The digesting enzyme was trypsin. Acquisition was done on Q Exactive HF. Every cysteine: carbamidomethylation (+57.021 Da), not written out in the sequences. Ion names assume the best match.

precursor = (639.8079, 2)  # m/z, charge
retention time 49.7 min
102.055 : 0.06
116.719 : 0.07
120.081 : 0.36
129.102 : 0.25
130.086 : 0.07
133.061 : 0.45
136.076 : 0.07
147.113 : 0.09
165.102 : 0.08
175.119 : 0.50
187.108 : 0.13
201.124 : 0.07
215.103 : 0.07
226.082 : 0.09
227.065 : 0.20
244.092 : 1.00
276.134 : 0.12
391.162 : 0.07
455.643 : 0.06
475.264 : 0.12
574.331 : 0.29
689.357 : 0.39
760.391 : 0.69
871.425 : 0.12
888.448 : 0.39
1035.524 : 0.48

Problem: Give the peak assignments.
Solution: 175.119 = y1 | 475.264 = y4 | 574.331 = y5 | 689.357 = y6 | 760.391 = y7 | 888.448 = y8 | 1035.524 = y9 | 244.092 = b2 | 391.162 = b3 | 871.425 = y8-NH3 | 226.082 = b2-H2O | 227.065 = b2-NH3 | 187.108 = int DV-CO | 201.124 = int VT | 215.103 = int DV | 276.134 = int QF | 120.081 = immonium F

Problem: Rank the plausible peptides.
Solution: DQFQADVTQAR (prob. 99%)

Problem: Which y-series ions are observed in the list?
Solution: y1, y4, y5, y6, y7, y8 and y9.

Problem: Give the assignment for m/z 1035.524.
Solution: That peak, m/z 1035.524, is y9: the last 9 residues (FQADVTQAR), charge 1+.

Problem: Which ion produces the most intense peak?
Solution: You are looking at b2 at m/z 244.092, which corresponds to the first 2 residues (DQ), charge 1+.

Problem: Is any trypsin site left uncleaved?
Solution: No.